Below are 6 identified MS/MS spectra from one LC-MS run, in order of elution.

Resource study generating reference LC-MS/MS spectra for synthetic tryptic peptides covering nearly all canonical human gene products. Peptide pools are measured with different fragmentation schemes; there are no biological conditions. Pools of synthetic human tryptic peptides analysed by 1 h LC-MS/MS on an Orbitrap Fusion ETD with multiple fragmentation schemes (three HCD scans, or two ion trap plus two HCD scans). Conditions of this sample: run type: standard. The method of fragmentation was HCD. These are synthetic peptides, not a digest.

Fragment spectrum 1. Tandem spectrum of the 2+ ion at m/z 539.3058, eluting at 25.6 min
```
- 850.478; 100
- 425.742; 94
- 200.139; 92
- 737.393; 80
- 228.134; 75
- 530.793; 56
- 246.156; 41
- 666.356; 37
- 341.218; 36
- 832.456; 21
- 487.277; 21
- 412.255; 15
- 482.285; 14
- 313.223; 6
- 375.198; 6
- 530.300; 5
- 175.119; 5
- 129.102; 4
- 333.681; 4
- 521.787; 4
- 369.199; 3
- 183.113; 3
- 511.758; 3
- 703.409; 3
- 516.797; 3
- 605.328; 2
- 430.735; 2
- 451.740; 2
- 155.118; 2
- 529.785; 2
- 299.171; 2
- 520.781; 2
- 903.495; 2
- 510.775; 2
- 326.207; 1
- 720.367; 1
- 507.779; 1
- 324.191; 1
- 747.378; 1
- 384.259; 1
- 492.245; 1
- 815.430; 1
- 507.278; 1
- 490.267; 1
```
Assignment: NILAKYEAR
ID confidence: firm, 99%
Monoisotopic mass: 1076.5978 Da; Bonds covered: 7 of 8; Order not shown by the fragments: K5-Y6
Ion assignments:
```
- 850.478; 100 (y7)
- 425.742; 94 (y7^2+)
- 200.139; 92 (a2)
- 737.393; 80 (y6)
- 228.134; 75 (b2)
- 530.793; 56 (parent-NH3^2+)
- 246.156; 41 (y2)
- 666.356; 37 (y5)
- 341.218; 36 (b3)
- 832.456; 21 (b7)
- 487.277; 21 (?)
- 412.255; 15 (b4)
- 482.285; 14 (y8^2+)
- 313.223; 6 (a3)
- 375.198; 6 (y3)
- 530.300; 5 (parent-H2O^2+)
- 175.119; 5 (y1)
- 129.102; 4 (?)
- 333.681; 4 (y5^2+)
- 521.787; 4 (?)
- 369.199; 3 (y6^2+)
- 183.113; 3 (?)
- 511.758; 3 (?)
- 703.409; 3 (b6)
- 516.797; 3 (?)
- 605.328; 2 (?)
- 430.735; 2 (?)
- 451.740; 2 (?)
- 155.118; 2 (?)
- 529.785; 2 (?)
- 299.171; 2 (?)
- 520.781; 2 (?)
- 903.495; 2 (b8)
- 510.775; 2 (?)
- 326.207; 1 (?)
- 720.367; 1 (y6-NH3)
- 507.779; 1 (?)
- 324.191; 1 (b3-NH3)
- 747.378; 1 (?)
- 384.259; 1 (a4)
- 492.245; 1 (internal-AKYE)
- 815.430; 1 (b7-NH3)
- 507.278; 1 (?)
- 490.267; 1 (?)
```

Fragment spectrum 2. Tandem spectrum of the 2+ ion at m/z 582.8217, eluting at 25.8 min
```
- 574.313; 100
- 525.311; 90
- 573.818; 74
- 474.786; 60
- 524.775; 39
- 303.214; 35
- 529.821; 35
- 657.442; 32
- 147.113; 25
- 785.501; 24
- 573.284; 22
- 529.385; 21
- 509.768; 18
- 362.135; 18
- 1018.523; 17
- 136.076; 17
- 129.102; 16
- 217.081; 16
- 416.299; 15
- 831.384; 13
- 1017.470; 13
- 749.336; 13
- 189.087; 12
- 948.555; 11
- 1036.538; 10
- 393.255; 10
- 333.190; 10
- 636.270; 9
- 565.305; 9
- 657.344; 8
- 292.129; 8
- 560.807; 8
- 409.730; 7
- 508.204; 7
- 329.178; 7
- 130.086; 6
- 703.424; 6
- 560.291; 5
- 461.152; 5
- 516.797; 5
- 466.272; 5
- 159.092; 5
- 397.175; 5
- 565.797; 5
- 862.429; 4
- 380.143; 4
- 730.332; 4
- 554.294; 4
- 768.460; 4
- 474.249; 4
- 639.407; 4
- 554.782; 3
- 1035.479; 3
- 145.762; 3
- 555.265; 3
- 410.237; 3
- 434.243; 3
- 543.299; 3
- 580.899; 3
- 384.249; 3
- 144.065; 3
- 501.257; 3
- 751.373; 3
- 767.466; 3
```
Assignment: DTYQQLIRK
ID confidence: firm, 99%
Monoisotopic mass: 1163.6299 Da; Bonds covered: 8 of 8; Order not shown by the fragments: none
Ion assignments:
```
- 574.313; 100 (parent-NH3^2+)
- 525.311; 90 (y8^2+)
- 573.818; 74 (parent-H2O^2+)
- 474.786; 60 (y7^2+)
- 524.775; 39 (?)
- 303.214; 35 (y2)
- 529.821; 35 (?)
- 657.442; 32 (y5)
- 147.113; 25 (y1)
- 785.501; 24 (y6)
- 573.284; 22 (?)
- 529.385; 21 (y4)
- 509.768; 18 (b8^2+)
- 362.135; 18 (b3-H2O)
- 1018.523; 17 (b8)
- 136.076; 17 (imm. Y)
- 129.102; 16 (y1-H2O)
- 217.081; 16 (b2)
- 416.299; 15 (y3)
- 831.384; 13 (?)
- 1017.470; 13 (?)
- 749.336; 13 (b6)
- 189.087; 12 (a2)
- 948.555; 11 (y7)
- 1036.538; 10 (?)
- 393.255; 10 (y6^2+)
- 333.190; 10 (?)
- 636.270; 9 (b5)
- 565.305; 9 (?)
- 657.344; 8 (?)
- 292.129; 8 (internal-YQ)
- 560.807; 8 (?)
- 409.730; 7 (?)
- 508.204; 7 (b4)
- 329.178; 7 (?)
- 130.086; 6 (y1-NH3)
- 703.424; 6 (?)
- 560.291; 5 (?)
- 461.152; 5 (?)
- 516.797; 5 (y8-NH3^2+)
- 466.272; 5 (y7-NH3^2+)
- 159.092; 5 (?)
- 397.175; 5 (?)
- 565.797; 5 (?)
- 862.429; 4 (b7)
- 380.143; 4 (b3)
- 730.332; 4 (?)
- 554.294; 4 (?)
- 768.460; 4 (y6-NH3)
- 474.249; 4 (?)
- 639.407; 4 (?)
- 554.782; 3 (?)
- 1035.479; 3 (?)
- 145.762; 3 (?)
- 555.265; 3 (?)
- 410.237; 3 (?)
- 434.243; 3 (?)
- 543.299; 3 (?)
- 580.899; 3 (?)
- 384.249; 3 (?)
- 144.065; 3 (?)
- 501.257; 3 (b8-NH3^2+)
- 751.373; 3 (?)
- 767.466; 3 (?)
```
Probably co-isolated: DTEDRITWK (2+, m/z 582.29): y2 333.190, y3 434.243, b4 461.152, y5 703.424, b6 730.332, b7 831.384, b8 1017.470

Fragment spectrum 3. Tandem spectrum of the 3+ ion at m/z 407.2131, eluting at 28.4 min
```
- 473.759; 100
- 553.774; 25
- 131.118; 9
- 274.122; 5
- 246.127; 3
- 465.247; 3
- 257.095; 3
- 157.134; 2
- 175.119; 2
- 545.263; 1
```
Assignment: LC[+57.0215]PREEFLR
ID confidence: good, 90%
Monoisotopic mass: 1218.6179 Da; Bonds covered: 3 of 8; Order not shown by the fragments: P3-L8
Ion assignments:
```
- 473.759; 100 (y7^2+)
- 553.774; 25 (y8^2+)
- 131.118; 9 (?)
- 274.122; 5 (b2)
- 246.127; 3 (a2)
- 465.247; 3 (y7-NH3^2+)
- 257.095; 3 (?)
- 157.134; 2 (?)
- 175.119; 2 (y1)
- 545.263; 1 (y8-NH3^2+)
```

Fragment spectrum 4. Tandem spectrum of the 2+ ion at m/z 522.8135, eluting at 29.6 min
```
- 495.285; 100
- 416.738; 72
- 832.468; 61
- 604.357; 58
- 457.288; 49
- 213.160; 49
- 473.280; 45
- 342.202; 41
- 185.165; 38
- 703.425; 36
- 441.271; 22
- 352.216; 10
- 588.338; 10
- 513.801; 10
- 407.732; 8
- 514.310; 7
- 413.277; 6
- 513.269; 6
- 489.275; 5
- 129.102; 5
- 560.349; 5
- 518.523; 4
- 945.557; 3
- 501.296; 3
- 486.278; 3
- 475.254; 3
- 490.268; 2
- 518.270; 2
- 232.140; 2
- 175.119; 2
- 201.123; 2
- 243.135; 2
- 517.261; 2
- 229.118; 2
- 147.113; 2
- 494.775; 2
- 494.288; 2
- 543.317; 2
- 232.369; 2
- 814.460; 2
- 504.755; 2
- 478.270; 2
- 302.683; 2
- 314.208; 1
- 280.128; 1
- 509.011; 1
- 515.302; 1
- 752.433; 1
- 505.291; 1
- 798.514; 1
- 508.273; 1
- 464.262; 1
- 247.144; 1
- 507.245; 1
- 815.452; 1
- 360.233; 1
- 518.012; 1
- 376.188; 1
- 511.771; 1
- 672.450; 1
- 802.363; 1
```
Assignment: VLEVFPKGR
ID confidence: firm, 99%
Monoisotopic mass: 1043.6128 Da; Bonds covered: 8 of 8; Order not shown by the fragments: none
Ion assignments:
```
- 495.285; 100 (?)
- 416.738; 72 (y7^2+)
- 832.468; 61 (y7)
- 604.357; 58 (y5)
- 457.288; 49 (y4)
- 213.160; 49 (b2)
- 473.280; 45 (y8^2+)
- 342.202; 41 (b3)
- 185.165; 38 (a2)
- 703.425; 36 (y6)
- 441.271; 22 (b4)
- 352.216; 10 (y6^2+)
- 588.338; 10 (b5)
- 513.801; 10 (?)
- 407.732; 8 (y7-H2O^2+)
- 514.310; 7 (?)
- 413.277; 6 (a4)
- 513.269; 6 (?)
- 489.275; 5 (?)
- 129.102; 5 (?)
- 560.349; 5 (?)
- 518.523; 4 (?)
- 945.557; 3 (y8)
- 501.296; 3 (?)
- 486.278; 3 (?)
- 475.254; 3 (?)
- 490.268; 2 (?)
- 518.270; 2 (?)
- 232.140; 2 (y2)
- 175.119; 2 (y1)
- 201.123; 2 (internal-EV-CO)
- 243.135; 2 (internal-LE)
- 517.261; 2 (?)
- 229.118; 2 (internal-EV)
- 147.113; 2 (?)
- 494.775; 2 (?)
- 494.288; 2 (?)
- 543.317; 2 (?)
- 232.369; 2 (?)
- 814.460; 2 (y7-H2O)
- 504.755; 2 (?)
- 478.270; 2 (?)
- 302.683; 2 (y5^2+)
- 314.208; 1 (a3)
- 280.128; 1 (?)
- 509.011; 1 (?)
- 515.302; 1 (?)
- 752.433; 1 (?)
- 505.291; 1 (?)
- 798.514; 1 (?)
- 508.273; 1 (?)
- 464.262; 1 (?)
- 247.144; 1 (internal-VF)
- 507.245; 1 (?)
- 815.452; 1 (?)
- 360.233; 1 (y3)
- 518.012; 1 (?)
- 376.188; 1 (internal-EVF)
- 511.771; 1 (?)
- 672.450; 1 (?)
- 802.363; 1 (?)
```

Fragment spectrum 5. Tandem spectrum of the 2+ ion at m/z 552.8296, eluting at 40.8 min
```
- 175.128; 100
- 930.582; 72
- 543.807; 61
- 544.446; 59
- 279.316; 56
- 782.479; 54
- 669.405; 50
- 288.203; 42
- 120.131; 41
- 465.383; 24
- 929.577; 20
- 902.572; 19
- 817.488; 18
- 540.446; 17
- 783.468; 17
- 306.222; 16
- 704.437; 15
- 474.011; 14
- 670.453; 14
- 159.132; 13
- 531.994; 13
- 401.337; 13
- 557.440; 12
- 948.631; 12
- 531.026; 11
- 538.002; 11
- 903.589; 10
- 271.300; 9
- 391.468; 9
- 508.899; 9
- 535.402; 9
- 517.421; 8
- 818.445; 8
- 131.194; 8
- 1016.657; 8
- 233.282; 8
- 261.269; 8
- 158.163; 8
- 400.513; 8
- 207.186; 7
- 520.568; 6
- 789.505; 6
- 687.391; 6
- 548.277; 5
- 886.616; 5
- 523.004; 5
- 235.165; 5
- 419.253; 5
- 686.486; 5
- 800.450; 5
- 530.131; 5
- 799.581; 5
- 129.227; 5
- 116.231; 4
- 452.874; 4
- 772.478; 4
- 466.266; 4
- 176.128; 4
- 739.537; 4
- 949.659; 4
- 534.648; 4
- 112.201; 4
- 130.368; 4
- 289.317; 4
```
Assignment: ASFLERIIR
ID confidence: good, 85%
Not ruled out: other [speculative, 15%]
Monoisotopic mass: 1103.6451 Da; Bonds covered: 2 of 8; Order not shown by the fragments: A1-E5, R6-I7, I8-R9
Ion assignments:
```
- 175.128; 100 (?)
- 930.582; 72 (?)
- 543.807; 61 (?)
- 544.446; 59 (?)
- 279.316; 56 (?)
- 782.479; 54 (y6-NH3)
- 669.405; 50 (y5-NH3)
- 288.203; 42 (y2)
- 120.131; 41 (?)
- 465.383; 24 (?)
- 929.577; 20 (?)
- 902.572; 19 (?)
- 817.488; 18 (?)
- 540.446; 17 (?)
- 783.468; 17 (?)
- 306.222; 16 (?)
- 704.437; 15 (?)
- 474.011; 14 (?)
- 670.453; 14 (?)
- 159.132; 13 (?)
- 531.994; 13 (?)
- 401.337; 13 (?)
- 557.440; 12 (?)
- 948.631; 12 (?)
- 531.026; 11 (?)
- 538.002; 11 (?)
- 903.589; 10 (?)
- 271.300; 9 (?)
- 391.468; 9 (?)
- 508.899; 9 (?)
- 535.402; 9 (?)
- 517.421; 8 (?)
- 818.445; 8 (?)
- 131.194; 8 (?)
- 1016.657; 8 (?)
- 233.282; 8 (?)
- 261.269; 8 (?)
- 158.163; 8 (?)
- 400.513; 8 (?)
- 207.186; 7 (?)
- 520.568; 6 (?)
- 789.505; 6 (?)
- 687.391; 6 (?)
- 548.277; 5 (b5)
- 886.616; 5 (?)
- 523.004; 5 (?)
- 235.165; 5 (?)
- 419.253; 5 (?)
- 686.486; 5 (?)
- 800.450; 5 (?)
- 530.131; 5 (?)
- 799.581; 5 (?)
- 129.227; 5 (?)
- 116.231; 4 (?)
- 452.874; 4 (?)
- 772.478; 4 (?)
- 466.266; 4 (?)
- 176.128; 4 (?)
- 739.537; 4 (?)
- 949.659; 4 (?)
- 534.648; 4 (?)
- 112.201; 4 (?)
- 130.368; 4 (?)
- 289.317; 4 (?)
```

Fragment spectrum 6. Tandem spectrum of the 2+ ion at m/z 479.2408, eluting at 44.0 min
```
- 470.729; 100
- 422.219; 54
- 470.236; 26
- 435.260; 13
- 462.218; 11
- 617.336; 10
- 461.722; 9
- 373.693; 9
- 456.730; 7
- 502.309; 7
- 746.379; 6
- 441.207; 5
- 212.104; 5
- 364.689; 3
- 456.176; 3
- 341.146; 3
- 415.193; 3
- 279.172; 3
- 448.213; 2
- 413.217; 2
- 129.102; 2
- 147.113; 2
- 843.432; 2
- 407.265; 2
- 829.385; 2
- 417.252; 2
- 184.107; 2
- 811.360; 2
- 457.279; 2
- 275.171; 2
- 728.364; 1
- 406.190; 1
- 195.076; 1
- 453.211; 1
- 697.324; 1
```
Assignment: NPEDARAGK
ID confidence: firm, 99%
Monoisotopic mass: 956.4676 Da; Bonds covered: 6 of 8; Order not shown by the fragments: A5-R6, A7-G8
Ion assignments:
```
- 470.729; 100 (parent-NH3^2+)
- 422.219; 54 (y8^2+)
- 470.236; 26 (parent-H2O^2+)
- 435.260; 13 (?)
- 462.218; 11 (?)
- 617.336; 10 (y6)
- 461.722; 9 (?)
- 373.693; 9 (y7^2+)
- 456.730; 7 (?)
- 502.309; 7 (y5)
- 746.379; 6 (y7)
- 441.207; 5 (?)
- 212.104; 5 (b2)
- 364.689; 3 (y7-H2O^2+)
- 456.176; 3 (b4)
- 341.146; 3 (b3)
- 415.193; 3 (?)
- 279.172; 3 (?)
- 448.213; 2 (?)
- 413.217; 2 (y8-H2O^2+)
- 129.102; 2 (y1-H2O)
- 147.113; 2 (y1)
- 843.432; 2 (y8)
- 407.265; 2 (?)
- 829.385; 2 (?)
- 417.252; 2 (?)
- 184.107; 2 (a2)
- 811.360; 2 (b8)
- 457.279; 2 (?)
- 275.171; 2 (y3)
- 728.364; 1 (y7-H2O)
- 406.190; 1 (b8^2+)
- 195.076; 1 (b2-NH3)
- 453.211; 1 (?)
- 697.324; 1 (?)
```